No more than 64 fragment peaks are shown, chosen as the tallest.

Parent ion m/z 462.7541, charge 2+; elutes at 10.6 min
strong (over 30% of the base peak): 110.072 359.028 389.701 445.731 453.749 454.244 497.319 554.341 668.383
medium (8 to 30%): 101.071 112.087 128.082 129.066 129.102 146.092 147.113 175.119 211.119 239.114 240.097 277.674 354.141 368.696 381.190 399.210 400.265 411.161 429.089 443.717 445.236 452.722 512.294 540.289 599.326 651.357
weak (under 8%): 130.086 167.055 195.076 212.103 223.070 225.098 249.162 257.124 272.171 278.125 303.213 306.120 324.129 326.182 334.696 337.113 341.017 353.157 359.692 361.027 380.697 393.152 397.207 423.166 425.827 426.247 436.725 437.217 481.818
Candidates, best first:
1. QQNGPPRK (firm, 99%)
Formula: C38H65N15O12 | Monoisotopic mass: 923.4937 Da | Error: -0.1 ppm | Cleavages seen: 6 of 7 | Source protein: PDZ and LIM domain protein 5 (PDLIM5, Q96HC4) | Location: 234-241 | Organism: Homo sapiens | Observed mass: 923.494 Da | Residues whose order the peaks leave open: none
What each peak is:
a1 101.071
imm R-NH3 112.087
y1-H2O 129.102
y1-NH3 130.086
y1 147.113
b2-H2O 239.114
b2-NH3 240.097
y4++ 249.162
b2 257.124
y5++ 277.674
y2 303.213
y6-NH3++ 326.182
y6++ 334.696
b3-H2O 353.157
b3-NH3 354.141
b7-H2O++ 380.697
b7-NH3++ 381.190
b7++ 389.701
y3 400.265
b4-NH3 411.161
precursor-H2O++ 453.749
precursor-NH3++ 454.244
y4 497.319
y5 554.341
y6-NH3 651.357
y6 668.383

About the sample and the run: The sample was taken from Homo sapiens. The protein sample was treated with trypsin for digestion. Fragmented by HCD.